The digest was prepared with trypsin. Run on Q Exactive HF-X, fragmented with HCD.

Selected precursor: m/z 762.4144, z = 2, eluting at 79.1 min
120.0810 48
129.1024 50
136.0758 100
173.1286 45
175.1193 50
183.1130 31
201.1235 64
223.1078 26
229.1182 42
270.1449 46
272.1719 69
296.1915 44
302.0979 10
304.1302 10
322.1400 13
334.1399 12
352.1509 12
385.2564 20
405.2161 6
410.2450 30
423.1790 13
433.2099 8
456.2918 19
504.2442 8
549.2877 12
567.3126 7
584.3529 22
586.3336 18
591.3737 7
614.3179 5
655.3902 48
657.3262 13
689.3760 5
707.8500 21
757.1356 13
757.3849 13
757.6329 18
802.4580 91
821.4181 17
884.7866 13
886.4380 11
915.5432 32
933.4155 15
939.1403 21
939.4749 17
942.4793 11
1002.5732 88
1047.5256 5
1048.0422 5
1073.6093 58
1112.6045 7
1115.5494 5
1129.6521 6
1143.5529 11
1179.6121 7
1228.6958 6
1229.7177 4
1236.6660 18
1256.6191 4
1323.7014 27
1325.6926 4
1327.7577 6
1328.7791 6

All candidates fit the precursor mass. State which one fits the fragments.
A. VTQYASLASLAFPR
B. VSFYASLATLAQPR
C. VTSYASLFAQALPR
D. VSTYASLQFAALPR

Which one? C, VTSYASLFAQALPR. Looking at matched b and y ions, we get 4 for A, 3 for B, 13 for C and 9 for D.

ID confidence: very high
Explained peaks: 120.0810 = immonium F, 136.0758 = immonium Y, 173.1286 = a2, 175.1193 = y1, 183.1130 = b2-18, 201.1235 = b2, 270.1449 = b3-18, 272.1719 = y2, 304.1302 = int. SYA-18, 322.1400 = int. SYA, 334.1399 = int. TSY-18, 352.1509 = int. TSY, 385.2564 = y3, 433.2099 = b4-18, 456.2918 = y4, 504.2442 = b5-18, 584.3529 = y5, 655.3902 = y6, 802.4580 = y7, 915.5432 = y8, 1002.5732 = y9, 1073.6093 = y10, 1236.6660 = y11, 1323.7014 = y12